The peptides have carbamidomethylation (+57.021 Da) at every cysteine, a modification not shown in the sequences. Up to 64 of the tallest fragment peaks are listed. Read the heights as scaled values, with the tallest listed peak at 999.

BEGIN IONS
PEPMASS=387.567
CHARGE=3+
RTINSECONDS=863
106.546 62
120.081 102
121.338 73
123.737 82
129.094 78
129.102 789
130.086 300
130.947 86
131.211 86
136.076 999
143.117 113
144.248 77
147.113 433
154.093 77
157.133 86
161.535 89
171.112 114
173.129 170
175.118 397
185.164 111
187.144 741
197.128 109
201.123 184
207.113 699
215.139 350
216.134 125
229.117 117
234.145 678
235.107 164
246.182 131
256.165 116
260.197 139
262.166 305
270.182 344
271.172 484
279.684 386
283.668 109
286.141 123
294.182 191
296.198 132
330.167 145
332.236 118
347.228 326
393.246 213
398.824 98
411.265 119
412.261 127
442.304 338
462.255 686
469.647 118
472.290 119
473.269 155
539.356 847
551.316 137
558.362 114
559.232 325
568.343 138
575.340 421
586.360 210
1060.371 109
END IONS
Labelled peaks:
* 147.113 = y1
* 234.145 = y2
* 347.228 = y3
* 462.255 = y4
* 575.340 = y5
* 129.102 = b2++
* 473.269 = b4
* 586.360 = b5
* 130.086 = y1-NH3
* 216.134 = y2-H2O
* 568.343 = b5-H2O
* 558.362 = a5
* 330.167 = int(ESI)
Sequences that fit:
* KKESILDLSK - 99%
Modified residues: none | Monoisotopic mass: 1159.6812 Da | Intensity explained: 31% | Cleavages seen: 7 of 9 | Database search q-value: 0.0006 | Taxon: Homo sapiens | Order not shown by the fragments: E3-S4

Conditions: Source organism: Homo sapiens. Conditions of this sample: strain: HEK293T; material: cell lysate immunoprecipitate; genotype: Flag-DCLK1 overexpression; extract: co-immunoprecipitation. Cleavage enzyme: trypsin. Fragmentation was carried out by HCD, with Q Exactive Plus as the instrument.